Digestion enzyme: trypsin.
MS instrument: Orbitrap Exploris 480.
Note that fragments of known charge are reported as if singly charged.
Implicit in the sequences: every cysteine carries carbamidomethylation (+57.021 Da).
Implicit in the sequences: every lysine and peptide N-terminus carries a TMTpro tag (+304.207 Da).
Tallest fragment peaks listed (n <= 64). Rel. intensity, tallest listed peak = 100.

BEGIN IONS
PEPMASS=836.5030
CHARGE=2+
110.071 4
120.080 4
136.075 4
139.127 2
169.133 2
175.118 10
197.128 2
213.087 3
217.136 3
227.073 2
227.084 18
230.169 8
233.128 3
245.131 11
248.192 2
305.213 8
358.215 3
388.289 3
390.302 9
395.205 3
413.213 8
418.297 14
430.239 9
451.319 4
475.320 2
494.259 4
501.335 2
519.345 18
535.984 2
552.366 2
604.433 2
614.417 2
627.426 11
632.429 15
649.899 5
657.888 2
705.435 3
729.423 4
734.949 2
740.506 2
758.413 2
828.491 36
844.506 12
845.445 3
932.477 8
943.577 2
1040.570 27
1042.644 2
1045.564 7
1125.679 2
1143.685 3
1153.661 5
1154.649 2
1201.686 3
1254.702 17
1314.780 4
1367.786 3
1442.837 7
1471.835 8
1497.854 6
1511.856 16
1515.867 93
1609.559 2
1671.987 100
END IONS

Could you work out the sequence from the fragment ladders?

The neutral mass calculated from the precursor m/z 836.5030 and charge 2+ is 1670.991 Da.

y series, C-terminal end first, starting from the mass of water plus a proton (19.018):
y1 175.118: +156.100 = R
y? 430.239: +255.121 = a stretch that the mass alone does not identify
y? 729.423: +299.184 = a stretch that the mass alone does not identify
y? 828.491: +99.068 = V
y? 1040.570: +212.079 = a mass that would fit D + P
y? 1153.661: +113.091 = L/I
y? 1254.702: +101.041 = T
From the last y ion to the intact peptide (MH+): 417.30 = L/I with the terminal +304.21

b ladder, read from the N-terminal end, beginning with a proton (1.007):
b1 418.297: +417.290 = L/I with the terminal +304.21
b2 519.345: +101.048 = T
b3 632.429: +113.084 = L/I
b5 844.506: +212.077 = a mass that would fit D + P
b6 943.577: +99.071 = V
b7 1042.644: +99.067 = V
b8 1143.685: +101.041 = T

Across the two ladders, b 1143.685 to the complement of y 430.239: 99.08 = V

These singly charged ions give only part of the sequence: LTL[212.077]VVTV[255.121]R. Leu and Ile weigh the same, so both are written L.

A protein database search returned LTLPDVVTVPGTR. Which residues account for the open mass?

- PD: calculated 212.080, observed 212.077
- PGT: calculated 255.122, observed 255.121
Its calculated mass is 1670.989 Da, and the precursor gives 1670.991.

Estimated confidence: 99%
Annotated peaks:
175.118	y1
305.213	cleaved tag
390.302	a1
413.213	y4-NH3
418.297	b1
430.239	y4
501.335	b2-H2O
519.345	b2
604.433	a3
614.417	b3-H2O
632.429	b3
729.423	y7
828.491	y8
844.506	b5
943.577	b6
1040.570	y10
1042.644	b7
1125.679	b8-H2O
1143.685	b8
1153.661	y11
1254.702	y12
1671.987	precursor